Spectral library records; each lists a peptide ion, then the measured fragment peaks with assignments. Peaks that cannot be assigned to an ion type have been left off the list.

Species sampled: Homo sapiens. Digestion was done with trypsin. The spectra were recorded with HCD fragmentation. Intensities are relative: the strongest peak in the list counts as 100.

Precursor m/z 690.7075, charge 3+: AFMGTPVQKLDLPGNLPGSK
  147.1127 6 y1
  155.0823 3 int. PG
  189.0699 3 int. MG
  191.1185 62 a2
  219.1134 44 b2
  228.1350 3 int. VQ
  234.1455 6 y2
  242.1139 4 int. PGS
  242.1513 7 y5-H2O^2
  257.1611 3 int. QK
  269.1266 8 int. PGN
  290.1168 7 int. MGT
  291.1673 3 y3
  325.1885 15 int. PVQ
  370.2098 3 y4-H2O
  382.2090 4 int. LPGN
  385.2155 42 y8^2
  388.2199 76 y4
  453.2818 8 int. PVQK
  490.2165 4 b5-H2O
  501.3045 8 y5
  508.2240 3 b5
  566.3719 3 int. PVQKL
  615.3489 3 y6
  672.3688 14 y7
  674.8873 3 y13-H2O^2
  675.3844 3 y13-H2O^2 M+1
  681.3931 16 int. PVQKLD
  683.8958 3 y13^2
  769.4224 100 y8
  781.9502 39 y15^2
  851.9802 11 y17-H2O^2
  860.9880 15 y17^2
  861.4852 21 y17^2 M+1
  882.5048 16 y9
  917.5037 7 y18-H2O^2
  917.9893 4 y18-NH3^2
  926.5086 22 y18^2
  997.5400 15 y10
  1110.6134 14 y11
  1238.7130 8 y12
Probability correct: 99%

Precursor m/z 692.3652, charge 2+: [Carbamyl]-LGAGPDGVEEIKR
  102.0553 12 imm E
  127.0867 17 int. GP-CO
  129.1024 100 a1
  155.0813 8 int. GP
  157.0972 32 b1
  175.1189 40 y1
  213.0868 13 int. PD
  214.1185 79 b2
  226.1188 7 int. AGP
  257.1604 4 a3
  270.1078 20 int. GPD
  285.1554 21 b3
  303.2127 13 y2
  342.1782 7 b4
  415.7393 4 y7^2
  416.2965 11 y3
  512.7772 12 y9-H2O^2
  521.7799 55 y9^2
  545.3395 18 y4
  550.2911 45 y10^2
  585.8114 13 y11^2
  596.8015 9 b12-NH3^2
  614.3188 16 y12^2
  674.3831 46 y5
  773.4498 13 y6
  830.4711 61 y7
  945.4976 26 y8
  1042.5482 32 y9
  1099.5746 39 y10
  1170.6047 7 y11
  1227.6250 14 y12
Probability correct: 99%

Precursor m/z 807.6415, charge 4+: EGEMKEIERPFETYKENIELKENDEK
  258.1450 26 y2-H2O
  276.1565 32 y2
  298.1036 7 b3-H2O
  316.1165 11 b3
  505.2292 7 y4
  551.7667 3 b9^2
  634.2706 9 y5
  680.8316 9 y11^2
  762.3659 11 y6
  775.3817 8 y25^4
  775.6352 11 y25^4 M+1
  803.1492 41 precursor-H2O^4
  803.3926 100 precursor-NH3^4
  803.6381 72 precursor-NH3^4 M+1
  842.0818 5 y20^3
  861.3985 3 b14-H2O^2
  875.4504 17 y7
  885.1080 8 y21^3
  908.4638 6 b22^3
  927.8061 8 y22^3
  941.4577 4 y15^2
  984.8134 24 b24^3
  990.4755 3 b16-NH3^2
  998.9657 3 b16^2
  1004.4938 22 y8
  1231.6157 6 y10
Probability correct: 99%

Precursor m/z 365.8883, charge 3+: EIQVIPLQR
  157.1084 1 y1-H2O
  158.0927 1 y1-NH3
  175.1190 18 y1
  183.1493 10 int. IP-CO
  200.1393 6 int. QV-CO
  211.1431 3 int. IP
  215.1389 7 a2
  225.1220 16 b2-H2O
  228.1354 4 int. QV
  242.1496 7 int. IQ
  243.1318 2 b2
  257.1604 12 y4^2
  285.1678 2 y2-H2O
  286.1502 7 y2-NH3
  303.1775 15 y2
  339.2017 6 int. PLQ
  353.1811 51 b3-H2O
  371.1921 24 b3
  399.2351 1 y3-NH3
  416.2613 17 y3
  442.2675 2 a4
  452.2503 3 b4-H2O
  470.2630 5 b4
  496.2909 8 y4-NH3
  513.3141 100 y4
Probability correct: 99%